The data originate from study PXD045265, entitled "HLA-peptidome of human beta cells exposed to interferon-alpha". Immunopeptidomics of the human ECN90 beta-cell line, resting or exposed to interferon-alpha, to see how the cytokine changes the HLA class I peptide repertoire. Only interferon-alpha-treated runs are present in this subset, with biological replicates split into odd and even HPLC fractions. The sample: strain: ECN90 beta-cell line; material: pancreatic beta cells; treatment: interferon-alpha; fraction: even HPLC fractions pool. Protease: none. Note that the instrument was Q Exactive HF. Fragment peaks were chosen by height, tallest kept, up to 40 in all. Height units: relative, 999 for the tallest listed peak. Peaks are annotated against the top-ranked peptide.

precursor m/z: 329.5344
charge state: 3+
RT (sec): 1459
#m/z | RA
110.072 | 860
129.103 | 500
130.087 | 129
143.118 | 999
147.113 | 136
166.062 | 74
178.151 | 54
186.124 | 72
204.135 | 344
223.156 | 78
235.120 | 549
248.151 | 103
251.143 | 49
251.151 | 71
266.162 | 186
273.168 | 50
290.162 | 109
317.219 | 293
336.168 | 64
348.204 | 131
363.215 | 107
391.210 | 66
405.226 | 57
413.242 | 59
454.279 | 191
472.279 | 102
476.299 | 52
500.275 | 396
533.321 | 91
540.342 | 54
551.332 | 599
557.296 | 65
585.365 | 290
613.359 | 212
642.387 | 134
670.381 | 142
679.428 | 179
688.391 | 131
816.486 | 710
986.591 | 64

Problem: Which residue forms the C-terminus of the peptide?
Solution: Lysine, symbol K.

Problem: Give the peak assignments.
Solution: immonium H at 110.07; y1-H2O at 129.10; y1-NH3 at 130.09; a2 at 143.12; y1 at 147.11; y2-H2O at 186.12; y2 at 204.14; int IH-CO at 223.16; int PH at 235.12; int IH at 251.15; int HK at 266.16; b3-H2O at 290.16; y3 at 317.22; int PHL at 348.20; int HKP at 363.22; int PHLG at 405.23; y4 at 454.28; int IHKP at 476.30; int HKPH at 500.28; b5 at 533.32; y5 at 551.33; a6 at 642.39; b6 at 670.38; y6 at 679.43; y7 at 816.49; precursor at 986.59

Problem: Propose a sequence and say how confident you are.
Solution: GIHKPHLGK, probability 99%

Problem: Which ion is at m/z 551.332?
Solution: The m/z 551.332 peak is y5, meaning the last 5 residues (PHLGK), charge 1+.